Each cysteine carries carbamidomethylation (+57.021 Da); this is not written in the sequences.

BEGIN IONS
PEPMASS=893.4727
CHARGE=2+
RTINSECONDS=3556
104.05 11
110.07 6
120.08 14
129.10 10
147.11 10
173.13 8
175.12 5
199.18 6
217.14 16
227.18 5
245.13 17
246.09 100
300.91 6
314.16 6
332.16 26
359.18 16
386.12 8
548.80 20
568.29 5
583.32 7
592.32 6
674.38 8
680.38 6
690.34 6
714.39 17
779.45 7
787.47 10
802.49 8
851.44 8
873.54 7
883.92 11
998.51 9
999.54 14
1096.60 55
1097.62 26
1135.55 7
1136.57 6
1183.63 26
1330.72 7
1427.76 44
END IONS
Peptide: MNIPFSPPDIGIEEVK
Est. probability: 99%
Elemental formula: C81H128N18O25S; Monoisotopic mass: 1784.9019 Da; Matched intensity: 73%; Backbone bonds with an ion: 8 of 15; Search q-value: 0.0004; Organism: Carnobacterium divergens; Observed mass: 1784.931 Da
Peak assignments:
| m/z | ion |
|---|---|
| 246.09 | b2 |
| 1096.60 | y10 |
| 1427.76 | y13 |
| 1183.63 | y11 |
| 332.16 | int PFS |
| 548.80 | y10^2+ |
| 714.39 | y13^2+ |
| 245.13 | int PF |
| 217.14 | int PF-CO |
| 359.18 | b3 |
| 120.08 | immonium F |
| 104.05 | immonium M |
| 129.10 | y1-H2O |
| 787.47 | y7 |
| 147.11 | y1 |
| 674.38 | y6 |
| 583.32 | y11-H2O^2+ |
| 1330.72 | y12 |
| 592.32 | y11^2+ |
| 314.16 | int PFS-H2O |
| 690.34 | b6 |

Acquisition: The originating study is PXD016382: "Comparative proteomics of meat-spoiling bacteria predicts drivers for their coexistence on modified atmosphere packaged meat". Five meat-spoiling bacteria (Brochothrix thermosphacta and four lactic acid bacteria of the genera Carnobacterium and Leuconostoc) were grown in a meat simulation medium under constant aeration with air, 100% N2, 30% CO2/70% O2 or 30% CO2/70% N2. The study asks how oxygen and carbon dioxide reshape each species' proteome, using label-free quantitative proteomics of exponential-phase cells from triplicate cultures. Sample conditions: material: bacterial cells; medium: meat simulation medium; time: exponential growth phase. Digest: trypsin. Setup: Q Exactive HF-X, HCD.